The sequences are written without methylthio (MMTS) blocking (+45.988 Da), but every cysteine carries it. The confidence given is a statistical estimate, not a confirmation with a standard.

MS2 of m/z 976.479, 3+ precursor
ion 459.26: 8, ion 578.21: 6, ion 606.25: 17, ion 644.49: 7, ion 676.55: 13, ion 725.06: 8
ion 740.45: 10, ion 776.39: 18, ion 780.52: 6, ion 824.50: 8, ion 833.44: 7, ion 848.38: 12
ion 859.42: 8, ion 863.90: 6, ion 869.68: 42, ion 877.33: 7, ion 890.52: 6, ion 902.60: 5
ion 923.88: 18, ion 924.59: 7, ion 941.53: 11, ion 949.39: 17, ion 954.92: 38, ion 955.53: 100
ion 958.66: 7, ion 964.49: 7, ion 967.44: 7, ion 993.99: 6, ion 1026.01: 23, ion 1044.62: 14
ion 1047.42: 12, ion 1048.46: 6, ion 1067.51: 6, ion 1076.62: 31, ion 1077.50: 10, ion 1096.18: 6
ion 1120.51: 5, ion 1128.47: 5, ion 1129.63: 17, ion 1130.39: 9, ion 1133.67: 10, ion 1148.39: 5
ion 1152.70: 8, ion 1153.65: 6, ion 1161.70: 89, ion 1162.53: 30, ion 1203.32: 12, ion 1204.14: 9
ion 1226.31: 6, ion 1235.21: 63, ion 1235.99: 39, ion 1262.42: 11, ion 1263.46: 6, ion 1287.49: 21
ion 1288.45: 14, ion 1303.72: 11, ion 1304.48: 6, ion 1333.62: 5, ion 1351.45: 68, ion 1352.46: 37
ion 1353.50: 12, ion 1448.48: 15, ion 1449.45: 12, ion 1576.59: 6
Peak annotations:
1351.45  y12
676.55  y12²⁺
740.45  y13²⁺ +K
833.44  y14²⁺ +W
890.52  y15²⁺ +N
1026.01  y18²⁺ +GLT
1076.62  y19²⁺ +T
1161.70  y21²⁺ +GI
1235.21  y22²⁺ +F
1303.72  y23²⁺ +H
869.68  y23³⁺
923.88  y24³⁺ +Y
459.26  b4
606.25  b5 +F
776.39  b7 +GI
877.33  b8 +T
1047.42  b10 +GL
1148.39  b11 +T
1262.42  b12 +N
1448.48  b13 +W
725.06  b13²⁺
1576.59  b14 +K
1203.32  b22²⁺
824.50  y14-H2O²⁺
1067.51  y19-H2O²⁺
1152.70  y21-H2O²⁺
859.42  b8-H2O
578.21  a5
1120.51  a11
1048.46  b10 isotope
1263.46  b12 isotope
1352.46  y12 isotope
1449.45  b13 isotope
Shortlist:
#1 SAYHFGITGLTNWKPASNQM(+15.99)GQFLSR (99%)
Mods: oxidation on M20
Share of listed intensity explained: 57%
Bond coverage: 12 of 25
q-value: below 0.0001
Stretches of unproven order: S1-A2, G6-I7, G9-L10, P15-Q22, F23-R26

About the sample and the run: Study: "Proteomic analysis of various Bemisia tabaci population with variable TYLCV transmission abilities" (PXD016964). Material from Bemisia tabaci was analysed. Sample conditions: material: whole adult insects; medium: cotton seedlings. Protease: trypsin. The data come from LTQ Orbitrap Velos. MS2 resolution: low (0.5 m/z tolerance).